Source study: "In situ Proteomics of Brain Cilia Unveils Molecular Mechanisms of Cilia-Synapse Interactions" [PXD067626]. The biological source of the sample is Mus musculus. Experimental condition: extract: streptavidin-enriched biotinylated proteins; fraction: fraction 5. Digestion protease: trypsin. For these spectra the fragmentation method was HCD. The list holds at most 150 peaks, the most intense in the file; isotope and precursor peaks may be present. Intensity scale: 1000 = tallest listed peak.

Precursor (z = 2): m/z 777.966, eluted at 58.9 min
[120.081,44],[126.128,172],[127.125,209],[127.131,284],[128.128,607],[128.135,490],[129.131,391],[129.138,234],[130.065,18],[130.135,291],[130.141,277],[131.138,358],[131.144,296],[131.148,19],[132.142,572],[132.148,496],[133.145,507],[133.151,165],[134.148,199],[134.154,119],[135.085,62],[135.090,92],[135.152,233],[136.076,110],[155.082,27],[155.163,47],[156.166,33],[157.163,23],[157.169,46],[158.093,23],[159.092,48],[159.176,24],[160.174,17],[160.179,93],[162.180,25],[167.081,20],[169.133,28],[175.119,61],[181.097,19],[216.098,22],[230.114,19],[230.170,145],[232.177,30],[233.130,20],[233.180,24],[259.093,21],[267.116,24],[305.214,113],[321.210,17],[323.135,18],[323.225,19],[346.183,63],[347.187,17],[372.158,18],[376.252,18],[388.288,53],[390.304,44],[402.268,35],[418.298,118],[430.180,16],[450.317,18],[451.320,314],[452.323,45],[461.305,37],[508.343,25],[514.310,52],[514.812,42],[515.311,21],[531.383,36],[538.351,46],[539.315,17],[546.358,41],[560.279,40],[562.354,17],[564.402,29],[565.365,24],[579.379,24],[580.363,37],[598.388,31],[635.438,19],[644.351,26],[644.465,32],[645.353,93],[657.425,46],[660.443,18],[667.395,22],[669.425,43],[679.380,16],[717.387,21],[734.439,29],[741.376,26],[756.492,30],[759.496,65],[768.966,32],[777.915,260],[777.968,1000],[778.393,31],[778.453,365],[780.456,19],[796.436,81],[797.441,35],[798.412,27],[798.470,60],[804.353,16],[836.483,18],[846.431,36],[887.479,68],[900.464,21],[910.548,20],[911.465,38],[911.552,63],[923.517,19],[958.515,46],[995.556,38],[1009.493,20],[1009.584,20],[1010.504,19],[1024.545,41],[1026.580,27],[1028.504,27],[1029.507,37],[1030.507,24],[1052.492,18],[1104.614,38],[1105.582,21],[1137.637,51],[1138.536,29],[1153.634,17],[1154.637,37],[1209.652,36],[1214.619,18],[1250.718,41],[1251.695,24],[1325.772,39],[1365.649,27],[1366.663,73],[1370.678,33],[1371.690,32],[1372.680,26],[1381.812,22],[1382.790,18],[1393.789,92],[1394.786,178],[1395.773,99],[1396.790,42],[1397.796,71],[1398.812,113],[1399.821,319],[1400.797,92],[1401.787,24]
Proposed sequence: (+304.21)-LILDSEEK(+304.21) (prob. 0.98)
Modified residues: a TMTpro tag on the N-terminus and a TMTpro tag on K8
Elemental formula: C57[13C]14H121N11[15N]4O22
Explained intensity: 61%
Bond coverage: 6 of 7
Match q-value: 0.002
Observed mass: 1553.917 Da
Stretches of unproven order: S5-E6
Matched peaks: 451.320 -> y1; 580.363 -> y2; 796.436 -> y4; 911.465 -> y5; 1024.545 -> y6; 1137.637 -> y7; 418.298 -> b1; 531.383 -> b2; 644.465 -> b3; 759.496 -> b4; 1104.614 -> b7; 562.354 -> y2-H2O; 390.304 -> a1; 768.966 -> precursor-H2O++; 777.968 -> precursor++; 305.214 -> tag ion; 126.128 -> reporter; 127.125 -> reporter; 127.131 -> reporter; 128.128 -> reporter; 128.135 -> reporter; 129.131 -> reporter; 129.138 -> reporter; 130.135 -> reporter; 130.141 -> reporter; 131.138 -> reporter; 131.144 -> reporter; 131.148 -> reporter; 132.142 -> reporter; 132.148 -> reporter; 133.145 -> reporter; 133.151 -> reporter; 134.148 -> reporter; 134.154 -> reporter; 135.152 -> reporter; 452.323 -> y1 iso1; 797.441 -> y4 iso1